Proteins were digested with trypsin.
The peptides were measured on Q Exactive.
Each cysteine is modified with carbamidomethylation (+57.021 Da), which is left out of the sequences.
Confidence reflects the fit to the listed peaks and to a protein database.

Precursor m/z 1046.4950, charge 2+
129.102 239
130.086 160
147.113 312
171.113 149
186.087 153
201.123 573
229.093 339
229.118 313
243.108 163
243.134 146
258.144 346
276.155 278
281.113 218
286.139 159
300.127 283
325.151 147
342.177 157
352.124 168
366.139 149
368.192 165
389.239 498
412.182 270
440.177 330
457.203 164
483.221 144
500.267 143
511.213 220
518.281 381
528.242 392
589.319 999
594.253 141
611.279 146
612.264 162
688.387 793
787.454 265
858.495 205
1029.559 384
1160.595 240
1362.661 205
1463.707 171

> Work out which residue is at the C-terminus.
Lysine (K).

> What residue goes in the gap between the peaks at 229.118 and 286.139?
The match is glycine (G): gap 57.021, residue mass 57.021.

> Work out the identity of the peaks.
129.102 → y_1-H2O
130.086 → y_1-NH3
147.113 → y_1
171.113 → internal LG
186.087 → internal NA
201.123 → a_2
229.093 → internal GGN
229.118 → b_2
243.108 → internal GNA
243.134 → internal EL
258.144 → a_3
276.155 → y_2
286.139 → b_3
325.151 → b_4-H2O
342.177 → internal LGGN
389.239 → y_3
440.177 → b_5-NH3
457.203 → b_5
500.267 → y_4-H2O
511.213 → b_6-NH3
518.281 → y_4
528.242 → b_6
589.319 → y_5
611.279 → b_7-H2O
612.264 → b_7-NH3
688.387 → y_6
787.454 → y_7
858.495 → y_8
1029.559 → y_10
1160.595 → y_11
1362.661 → y_13
1463.707 → y_14

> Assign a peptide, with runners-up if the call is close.
DLGGNATTSDMGNAVVAELEK
Confidence in the match: near certain
Lower-ranked matches: none close

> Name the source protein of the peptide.
3-isopropylmalate dehydrogenase (leu-1, P34738), residues 344 to 364.

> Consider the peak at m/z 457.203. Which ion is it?
The peak at m/z 457.203 is b_5: the first 5 residues (DLGGN), charge 1+.

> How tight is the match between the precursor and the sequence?
The m/z should be 1046.4968 in theory, so the error is -1.7 ppm.

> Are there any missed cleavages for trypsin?
None.